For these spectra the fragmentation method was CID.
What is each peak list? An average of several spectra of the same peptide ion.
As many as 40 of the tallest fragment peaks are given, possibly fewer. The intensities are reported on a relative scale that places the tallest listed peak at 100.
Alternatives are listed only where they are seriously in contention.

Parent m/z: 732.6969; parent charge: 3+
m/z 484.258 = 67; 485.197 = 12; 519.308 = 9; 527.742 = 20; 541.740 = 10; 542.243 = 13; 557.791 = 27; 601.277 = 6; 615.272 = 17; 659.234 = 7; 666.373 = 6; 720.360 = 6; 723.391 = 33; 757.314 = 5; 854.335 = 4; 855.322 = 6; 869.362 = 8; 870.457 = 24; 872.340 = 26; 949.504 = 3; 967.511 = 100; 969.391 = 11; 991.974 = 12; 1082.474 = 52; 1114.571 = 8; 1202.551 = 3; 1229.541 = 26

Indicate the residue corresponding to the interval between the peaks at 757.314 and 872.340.
Subtraction gives 115.026, which matches the residue mass of aspartate (D) (115.027).

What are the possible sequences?
#1 NVGDAHYDPLFPFGFGLTTK	confident, 99%

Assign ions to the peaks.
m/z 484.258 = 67 y9++; 485.197 = 12 b9++; 519.308 = 9 y5; 527.742 = 20 none; 541.740 = 10 b10++; 542.243 = 13 b10++ 13C; 557.791 = 27 y10++; 601.277 = 6 none; 615.272 = 17 b11++; 659.234 = 7 none; 666.373 = 6 y6; 720.360 = 6 none; 723.391 = 33 y7; 757.314 = 5 b7; 854.335 = 4 b8-H2O; 855.322 = 6 none; 869.362 = 8 none; 870.457 = 24 y8; 872.340 = 26 b8; 949.504 = 3 y9-H2O; 967.511 = 100 y9; 969.391 = 11 b9; 991.974 = 12 y18++; 1082.474 = 52 b10; 1114.571 = 8 y10; 1202.551 = 3 none; 1229.541 = 26 b11